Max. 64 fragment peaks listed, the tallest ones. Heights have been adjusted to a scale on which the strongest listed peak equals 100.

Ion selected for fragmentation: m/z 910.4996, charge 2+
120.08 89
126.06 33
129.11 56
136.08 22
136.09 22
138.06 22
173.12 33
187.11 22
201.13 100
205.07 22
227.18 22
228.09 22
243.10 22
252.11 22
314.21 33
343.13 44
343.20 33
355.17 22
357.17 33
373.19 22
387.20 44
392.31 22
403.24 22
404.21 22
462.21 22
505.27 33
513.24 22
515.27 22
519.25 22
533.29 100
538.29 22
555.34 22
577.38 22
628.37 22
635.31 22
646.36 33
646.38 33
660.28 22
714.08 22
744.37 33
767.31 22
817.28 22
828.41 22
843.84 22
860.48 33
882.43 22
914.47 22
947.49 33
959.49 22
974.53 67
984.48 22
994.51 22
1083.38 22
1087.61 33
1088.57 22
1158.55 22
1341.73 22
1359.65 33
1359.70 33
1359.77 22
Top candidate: SLIFGTNLNDVIITGDK
ID confidence: secure, 99%
Next best: none in contention
Mods: none
Molecular formula: C81H134N20O27
Theoretical neutral mass: 1818.9727 Da
Intensity explained: 32%
Protein match: Polygalacturonase (F8388_023521, A0A7J6GNZ2)
Neutral mass: 1818.985 Da
Order taken from the database: S1-L2, G5-N7, D10-V11, I13-K17
Explained peaks:
ion	m/z
b2	201.13
y5	533.29
Imm-F	120.08
y9	974.53
b3	314.21
y6	646.38
y8	860.48
y10	1087.61
y13	1359.70
y5-H2O	515.27
y6-H2O	628.37
y13-H2O	1341.73

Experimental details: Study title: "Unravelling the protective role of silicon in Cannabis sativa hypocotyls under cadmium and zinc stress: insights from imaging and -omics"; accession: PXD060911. Organism: Cannabis sativa. About 50 mg hypocotyl lysed (PreOmics iST), homogenized, sequentially extracted into 3 cell wall protein fractions, Bradford quantified, 50 µg digested (iST); nanoLC (Eksigent NanoLC-425) coupled to TripleTOF 6600+. The digestion used trypsin. Data were collected with CID fragmentation on TripleTOF 6600.